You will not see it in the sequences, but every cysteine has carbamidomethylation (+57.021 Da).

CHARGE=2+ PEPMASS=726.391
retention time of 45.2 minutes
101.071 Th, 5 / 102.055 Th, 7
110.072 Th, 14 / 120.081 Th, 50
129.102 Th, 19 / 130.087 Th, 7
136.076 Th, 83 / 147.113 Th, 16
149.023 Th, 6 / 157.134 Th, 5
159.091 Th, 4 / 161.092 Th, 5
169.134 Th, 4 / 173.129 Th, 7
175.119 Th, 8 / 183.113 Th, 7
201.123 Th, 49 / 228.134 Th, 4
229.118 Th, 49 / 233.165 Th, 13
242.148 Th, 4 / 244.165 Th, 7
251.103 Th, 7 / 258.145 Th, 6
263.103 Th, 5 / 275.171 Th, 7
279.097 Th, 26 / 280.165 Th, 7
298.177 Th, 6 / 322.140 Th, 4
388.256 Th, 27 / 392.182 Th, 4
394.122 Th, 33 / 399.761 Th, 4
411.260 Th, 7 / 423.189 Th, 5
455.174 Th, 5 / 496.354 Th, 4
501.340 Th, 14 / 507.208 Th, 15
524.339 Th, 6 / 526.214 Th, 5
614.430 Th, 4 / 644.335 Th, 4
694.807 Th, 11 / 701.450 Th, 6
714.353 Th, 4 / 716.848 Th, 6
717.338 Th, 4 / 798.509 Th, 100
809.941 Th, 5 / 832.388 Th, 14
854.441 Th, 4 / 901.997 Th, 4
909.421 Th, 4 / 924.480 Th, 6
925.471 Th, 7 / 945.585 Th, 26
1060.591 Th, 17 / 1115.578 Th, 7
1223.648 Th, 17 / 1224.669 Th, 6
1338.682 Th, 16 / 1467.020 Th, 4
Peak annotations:
y1 147.113
y2 275.171
y3 388.256
y4 501.340
y5 614.430
y6 701.450
y7 798.509
y7 2+ 399.761
y8 945.585
y9 1060.591
y11 1338.682
b2 229.118
b3 392.182
b4 507.208
y1-H2O 129.102
y1-NH3 130.087
y2-NH3 258.145
a2 201.123
internal-LQ 242.148
internal-DY-CO 251.103
internal-DF 263.103
internal-DY 279.097
internal-PSL-H2O 280.165
internal-PSL 298.177
internal-DYD 394.122
internal-PSLI 411.260
imm(Q) 101.071
imm(F) 120.081
imm(Y) 136.076
Plausible peptides:
1. IDYDFPSLILQK, very high
PTMs: none
Elemental formula: C69H106N14O20
Explained intensity: 73%
Bonds covered: 11 of 11
Protein's organism: Homo sapiens
Observed mass: 1450.767 Da
Order not fixed by the main ion series: none

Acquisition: Sample: Homo sapiens. Conditions of this sample: run type: fraction series; strain: Hep3B; material: cells; health: hepatocellular carcinoma; method: Q Exactive, data-dependent LC-MS/MS; fraction: fraction 12. The fragments were produced by HCD.